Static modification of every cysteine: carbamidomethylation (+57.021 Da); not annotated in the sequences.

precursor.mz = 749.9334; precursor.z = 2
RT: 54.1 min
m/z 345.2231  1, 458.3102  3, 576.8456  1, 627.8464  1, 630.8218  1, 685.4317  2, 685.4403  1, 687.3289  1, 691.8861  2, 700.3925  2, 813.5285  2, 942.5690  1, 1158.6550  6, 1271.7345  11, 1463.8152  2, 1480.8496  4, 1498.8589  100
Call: VQIDTEKNILLGR
Confidence in the match: almost certain
Competing matches: -
Modifications: none
Error: +0.5 ppm
Cleavages seen: 8 of 12
Interpreted peaks: 345.2231 = y3, 458.3102 = y4, 685.4317 = y6, 813.5285 = y7, 942.5690 = y8, 1158.6550 = y10, 1271.7345 = y11, 700.3925 = y12++, 627.8464 = y11-NH3++, 691.8861 = y12-NH3++, 1498.8589 = precursor

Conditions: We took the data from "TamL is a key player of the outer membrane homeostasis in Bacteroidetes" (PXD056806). The sample comes from Flavobacterium johnsoniae. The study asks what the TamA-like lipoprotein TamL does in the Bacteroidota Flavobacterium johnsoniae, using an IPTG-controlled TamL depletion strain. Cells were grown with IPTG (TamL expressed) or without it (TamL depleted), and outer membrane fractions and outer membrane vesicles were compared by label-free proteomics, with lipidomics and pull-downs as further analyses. Conditions of this sample: medium: CYE medium. For digestion, trypsin was used. Instrument = timsTOF Pro.